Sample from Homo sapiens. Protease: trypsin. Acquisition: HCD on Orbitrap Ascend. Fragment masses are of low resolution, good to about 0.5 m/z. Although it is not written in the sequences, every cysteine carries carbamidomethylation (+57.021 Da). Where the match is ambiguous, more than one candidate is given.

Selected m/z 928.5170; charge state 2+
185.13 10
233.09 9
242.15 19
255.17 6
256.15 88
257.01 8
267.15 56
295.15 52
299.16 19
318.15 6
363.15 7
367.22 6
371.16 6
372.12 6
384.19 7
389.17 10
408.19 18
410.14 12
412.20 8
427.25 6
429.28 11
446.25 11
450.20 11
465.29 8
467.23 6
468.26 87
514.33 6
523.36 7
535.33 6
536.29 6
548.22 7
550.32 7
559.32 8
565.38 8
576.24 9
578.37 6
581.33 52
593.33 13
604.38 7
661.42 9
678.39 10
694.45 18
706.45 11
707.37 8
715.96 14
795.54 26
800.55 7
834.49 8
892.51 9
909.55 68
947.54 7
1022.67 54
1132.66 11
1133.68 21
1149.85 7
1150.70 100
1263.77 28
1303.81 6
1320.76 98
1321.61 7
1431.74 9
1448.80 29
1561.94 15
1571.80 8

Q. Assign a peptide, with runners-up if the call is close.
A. FFLQGIQLNTILPDAR(+10.01) - 99%

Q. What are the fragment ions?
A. 185.13 y1 +R(+10.01), 256.15 y2 +A, 371.16 y3 +D, 468.26 y4 +P, 581.33 y5 +L, 694.45 y6 +I, 795.54 y7 +T, 909.55 y8 +N, 1022.67 y9 +L, 1150.70 y10 +Q, 1263.77 y11 +I, 1320.76 y12 +G, 1448.80 y13 +Q, 1561.94 y14 +L, 295.15 b2 +FF, 408.19 b3 +L, 536.29 b4 +Q, 593.33 b5 +G, 706.45 b6 +I, 834.49 b7 +Q, 947.54 b8 +L, 450.20 y4-H2O, 892.51 y8-NH3, 446.25 y8-H2O^2, 1132.66 y10-H2O, 1133.68 y10-NH3, 1303.81 y12-NH3, 1431.74 y13-NH3, 715.96 y13-H2O^2, 576.24 b5-NH3, 267.15 a2, 565.38 a5, 678.39 a6, 1321.61 y12 13C

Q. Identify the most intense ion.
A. Peak at m/z 1150.70, assigned y10: the last 10 residues (QLNTILPDAR), charge 1+.

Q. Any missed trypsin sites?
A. It has none.